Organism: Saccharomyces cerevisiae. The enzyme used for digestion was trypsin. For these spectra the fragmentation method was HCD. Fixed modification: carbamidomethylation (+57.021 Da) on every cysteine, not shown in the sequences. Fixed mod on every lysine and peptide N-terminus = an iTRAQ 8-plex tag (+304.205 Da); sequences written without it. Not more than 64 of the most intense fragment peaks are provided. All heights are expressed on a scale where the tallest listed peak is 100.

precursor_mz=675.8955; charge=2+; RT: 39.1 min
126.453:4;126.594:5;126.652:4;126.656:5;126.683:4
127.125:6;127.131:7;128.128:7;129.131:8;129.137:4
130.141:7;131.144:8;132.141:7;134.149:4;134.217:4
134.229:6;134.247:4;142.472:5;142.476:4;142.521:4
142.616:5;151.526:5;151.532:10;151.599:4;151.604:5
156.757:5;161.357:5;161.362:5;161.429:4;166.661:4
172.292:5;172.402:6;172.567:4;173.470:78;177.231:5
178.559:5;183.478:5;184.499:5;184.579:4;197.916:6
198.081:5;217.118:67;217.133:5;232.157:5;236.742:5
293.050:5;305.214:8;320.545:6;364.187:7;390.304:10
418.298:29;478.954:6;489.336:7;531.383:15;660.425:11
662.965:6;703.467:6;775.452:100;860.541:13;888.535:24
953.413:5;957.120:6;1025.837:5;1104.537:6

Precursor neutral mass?
The value is 1349.776 Da, the product of (m/z − 1.00728) and 2.

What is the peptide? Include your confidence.
ILEDLVFPT
How sure: very strong

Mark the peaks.
y(2) 217.118, y(3) 364.187, b(1) 418.298, b(2) 531.383, b(3) 660.425, b(4) 775.452, b(5) 888.535, a(1) 390.304, a(5) 860.541, whole tag 305.214

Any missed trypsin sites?
Zero missed sites.

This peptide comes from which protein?
Small ribosomal subunit protein eS7A (RPS7A, P26786), residues 125 to 133.

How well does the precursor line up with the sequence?
Error +1.1 ppm vs. calculated m/z 675.8947.

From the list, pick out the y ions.
y2 and y3.